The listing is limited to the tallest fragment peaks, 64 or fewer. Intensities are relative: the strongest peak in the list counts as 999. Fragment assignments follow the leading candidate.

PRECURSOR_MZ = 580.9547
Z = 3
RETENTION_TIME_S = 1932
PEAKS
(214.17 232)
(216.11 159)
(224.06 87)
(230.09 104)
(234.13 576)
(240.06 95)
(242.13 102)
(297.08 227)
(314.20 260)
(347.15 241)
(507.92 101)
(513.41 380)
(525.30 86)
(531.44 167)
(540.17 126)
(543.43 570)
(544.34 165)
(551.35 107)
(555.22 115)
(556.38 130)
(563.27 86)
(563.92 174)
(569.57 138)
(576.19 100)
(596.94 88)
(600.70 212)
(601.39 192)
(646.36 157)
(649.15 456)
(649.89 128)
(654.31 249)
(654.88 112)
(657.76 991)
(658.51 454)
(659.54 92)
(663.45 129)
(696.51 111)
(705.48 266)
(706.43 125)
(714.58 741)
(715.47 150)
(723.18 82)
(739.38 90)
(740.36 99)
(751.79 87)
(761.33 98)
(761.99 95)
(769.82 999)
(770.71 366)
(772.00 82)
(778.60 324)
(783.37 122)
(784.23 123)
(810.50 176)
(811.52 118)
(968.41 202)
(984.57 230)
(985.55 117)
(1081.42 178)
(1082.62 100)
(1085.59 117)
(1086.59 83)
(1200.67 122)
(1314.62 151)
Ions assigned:
234.13	y2 +SK
347.15	y3 +L
531.44	y5 +AL
646.36	y6 +D
783.37	y7 +H
984.57	y9 +SN
1085.59	y10 +T
543.43	y10^2+
1200.67	y11 +D
600.70	y11^2+
1314.62	y12 +N
657.76	y12^2+
714.58	y13^2+ +I
778.60	y14^2+ +Q
314.20	b3 +GQQ
739.38	b7-H2O
740.36	b7-NH3
596.94	b11-H2O^2+
985.55	y9 iso1
1086.59	y10 iso1
Sequence: GQQINDTSNHDALLSK [near certain, 99%]
Calculated mass: 1739.8438 Da
Error: -0.9 ppm
Cleavages seen: 11 of 15
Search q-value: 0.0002
Cleavage: one end was not made by the enzyme
Residues whose order the peaks leave open: G1-Q2, S8-N9, A12-L13, S15-K16

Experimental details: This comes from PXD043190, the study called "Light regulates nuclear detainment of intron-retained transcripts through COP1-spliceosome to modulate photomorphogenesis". The sample was sourced from Arabidopsis thaliana. Sample conditions: genotype: DCS6 overexpression (YFP tag); treatment: immunoprecipitation bait DCS6 (YFP tag). Proteolysis: trypsin. Run on Orbitrap Fusion, fragmented with HCD. Expect fragment mass errors of up to 0.5 m/z.